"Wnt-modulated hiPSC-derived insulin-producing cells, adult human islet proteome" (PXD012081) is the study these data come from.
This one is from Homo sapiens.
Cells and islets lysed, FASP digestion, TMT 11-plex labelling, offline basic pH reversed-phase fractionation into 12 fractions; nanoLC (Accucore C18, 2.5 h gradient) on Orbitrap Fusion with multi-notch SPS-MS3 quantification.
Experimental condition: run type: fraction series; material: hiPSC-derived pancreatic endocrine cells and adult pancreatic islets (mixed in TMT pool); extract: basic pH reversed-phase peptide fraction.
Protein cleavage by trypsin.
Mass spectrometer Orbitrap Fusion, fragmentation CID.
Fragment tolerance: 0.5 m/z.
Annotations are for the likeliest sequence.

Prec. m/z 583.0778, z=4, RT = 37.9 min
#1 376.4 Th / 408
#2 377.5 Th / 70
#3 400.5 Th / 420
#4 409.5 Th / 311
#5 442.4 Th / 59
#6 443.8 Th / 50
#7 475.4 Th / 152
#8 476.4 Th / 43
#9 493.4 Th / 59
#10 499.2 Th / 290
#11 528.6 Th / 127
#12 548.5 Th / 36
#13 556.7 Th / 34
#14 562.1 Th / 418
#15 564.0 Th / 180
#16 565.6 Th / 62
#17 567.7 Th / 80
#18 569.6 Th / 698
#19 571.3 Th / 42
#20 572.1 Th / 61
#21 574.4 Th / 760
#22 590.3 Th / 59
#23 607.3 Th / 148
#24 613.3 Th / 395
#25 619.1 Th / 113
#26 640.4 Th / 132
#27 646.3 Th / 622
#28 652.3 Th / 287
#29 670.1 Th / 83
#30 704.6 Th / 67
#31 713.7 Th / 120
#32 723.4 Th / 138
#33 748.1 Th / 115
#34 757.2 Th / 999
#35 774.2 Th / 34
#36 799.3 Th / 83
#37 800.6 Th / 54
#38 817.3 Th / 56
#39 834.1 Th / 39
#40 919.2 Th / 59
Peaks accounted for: none
Call: unassigned